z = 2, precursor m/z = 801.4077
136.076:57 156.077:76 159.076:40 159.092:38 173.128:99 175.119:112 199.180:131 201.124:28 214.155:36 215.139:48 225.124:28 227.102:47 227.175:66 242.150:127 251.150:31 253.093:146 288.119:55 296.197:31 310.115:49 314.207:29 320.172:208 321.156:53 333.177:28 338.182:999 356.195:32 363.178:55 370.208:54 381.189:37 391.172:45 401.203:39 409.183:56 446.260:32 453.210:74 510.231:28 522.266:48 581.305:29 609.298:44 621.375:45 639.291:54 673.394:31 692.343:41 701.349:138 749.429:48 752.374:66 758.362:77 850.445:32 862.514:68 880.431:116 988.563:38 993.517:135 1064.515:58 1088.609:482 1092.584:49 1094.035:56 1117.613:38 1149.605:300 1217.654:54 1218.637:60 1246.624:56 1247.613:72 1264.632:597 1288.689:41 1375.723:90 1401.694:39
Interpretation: SLHN(+0.98)GVIQLWDYR
Conf.: 0.99
Monoisotopic mass: 1600.7998 Da
Explained intensity: 65%
Peak annotations:
136.076 57 imm. Y
156.077 76 ?
159.076 40 ?
159.092 38 imm. W
173.128 99 a2
175.119 112 y1
199.180 131 ?
201.124 28 b2
214.155 36 internal-IQ-CO
215.139 48 ?
225.124 28 ?
227.102 47 ?
227.175 66 ?
242.150 127 internal-IQ
251.150 31 internal-LH
253.093 146 internal-HN(+0.98)
288.119 55 ?
296.197 31 ?
310.115 49 internal-HN(+0.98)G
314.207 29 ?
320.172 208 b3-H2O
321.156 53 y2-NH3
333.177 28 ?
338.182 999 b3
356.195 32 ?
363.178 55 ?
370.208 54 ?
381.189 37 ?
391.172 45 ?
401.203 39 ?
409.183 56 internal-HN(+0.98)GV
446.260 32 ?
453.210 74 b4
510.231 28 b5
522.266 48 ?
581.305 29 a6
609.298 44 b6
621.375 45 ?
639.291 54 y4
673.394 31 ?
692.343 41 y11-H2O++
701.349 138 y11++
749.429 48 ?
752.374 66 y5
758.362 77 ?
850.445 32 b8
862.514 68 ?
880.431 116 y6
988.563 38 ?
993.517 135 y7
1064.515 58 ?
1088.609 482 ?
1092.584 49 y8
1094.035 56 ?
1117.613 38 ?
1149.605 300 b10
1217.654 54 ?
1218.637 60 ?
1246.624 56 b11-H2O
1247.613 72 b11-NH3
1264.632 597 b11
1288.689 41 ?
1375.723 90 ?
1401.694 39 y11

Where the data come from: Biological source: Homo sapiens. Experimental condition: clinical group: histologically normal; time: adult; material: monocytes; extract: basic reversed-phase peptide fractionation; method: basic reversed-phase fractionation, LTQ Orbitrap Elite; fraction: 21. MS2 fragmentation method: HCD.